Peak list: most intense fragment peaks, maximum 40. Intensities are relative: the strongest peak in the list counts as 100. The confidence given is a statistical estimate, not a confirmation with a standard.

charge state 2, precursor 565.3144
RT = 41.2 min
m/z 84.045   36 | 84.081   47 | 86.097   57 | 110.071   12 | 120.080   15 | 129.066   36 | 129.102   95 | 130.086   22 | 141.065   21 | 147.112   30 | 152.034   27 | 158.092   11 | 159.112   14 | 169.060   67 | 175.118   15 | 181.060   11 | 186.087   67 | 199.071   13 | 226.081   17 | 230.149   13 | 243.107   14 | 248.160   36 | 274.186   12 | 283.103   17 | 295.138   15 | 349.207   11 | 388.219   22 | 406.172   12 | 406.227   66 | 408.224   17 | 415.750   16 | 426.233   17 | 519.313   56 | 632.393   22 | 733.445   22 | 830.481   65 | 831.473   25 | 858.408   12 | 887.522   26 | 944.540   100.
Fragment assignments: y10 944.54 | y1-18 129.10 | b2 186.09 | b2-17 169.06 | y4 406.23 | imm L/I 86.10 | y5 519.31 | imm K-17 84.08 | y2 248.16 | imm Q-17 84.05 | y1 147.11 | y9 887.52 | y6 632.39 | y4-18 388.22 | y1-17 130.09 | y7 733.45 | b4-17 283.10 | b3-17 226.08 | y8^2 415.75 | b3 243.11 | y2-18 230.15 | a2 158.09 | y3 349.21
Peptide call: GQGGPTLIGTTK
How sure: very strong
Mods: none | Theoretical neutral mass: 1128.6139 Da | Bond coverage: 10 of 11 | Organism: Mytilus edulis | Residues whose order the peaks leave open: G1-Q2

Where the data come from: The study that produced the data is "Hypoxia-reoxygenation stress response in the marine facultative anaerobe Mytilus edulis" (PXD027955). The analysed material came from Mytilus edulis. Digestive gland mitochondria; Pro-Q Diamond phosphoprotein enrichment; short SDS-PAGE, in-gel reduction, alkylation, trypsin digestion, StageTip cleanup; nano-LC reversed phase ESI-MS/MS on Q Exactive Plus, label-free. Recorded for this sample: material: digestive gland mitochondria; extract: phosphoprotein enrichment; treatment: hypoxia-reoxygenation (10 min anoxia, 15 min reoxygenation). Cleaved with trypsin.